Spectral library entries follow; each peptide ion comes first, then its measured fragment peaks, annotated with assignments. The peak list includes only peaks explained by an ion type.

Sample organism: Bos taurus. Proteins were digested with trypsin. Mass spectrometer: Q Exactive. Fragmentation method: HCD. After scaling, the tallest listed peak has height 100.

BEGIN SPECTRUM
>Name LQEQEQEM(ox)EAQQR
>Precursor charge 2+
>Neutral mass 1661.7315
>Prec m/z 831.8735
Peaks
175.120(31) y1
225.123(28) b2-NH3
240.098(26) internal-QE-H2O
242.151(100) b2
258.109(34) internal-QE
303.178(47) y2
371.194(33) b3
431.237(48) y3
502.269(50) y4
631.316(41) y5
778.347(33) y6
907.397(56) y7
1035.445(42) y8
1421.593(59) y11
END SPECTRUM
ID confidence: 99%

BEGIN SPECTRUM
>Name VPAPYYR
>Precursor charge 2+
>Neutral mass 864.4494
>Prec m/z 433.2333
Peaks
141.102(31) internal-PA-CO
169.097(30) internal-PA
169.133(12) a2
175.119(10) y1
197.128(16) b2
268.165(4) b3
299.653(35) y4²⁺
338.182(4) y2
383.698(26) y6²⁺
501.244(7) y3
581.272(8) y4-NH3
598.298(100) y4
669.336(40) y5
766.388(29) y6
END SPECTRUM
ID confidence: 99%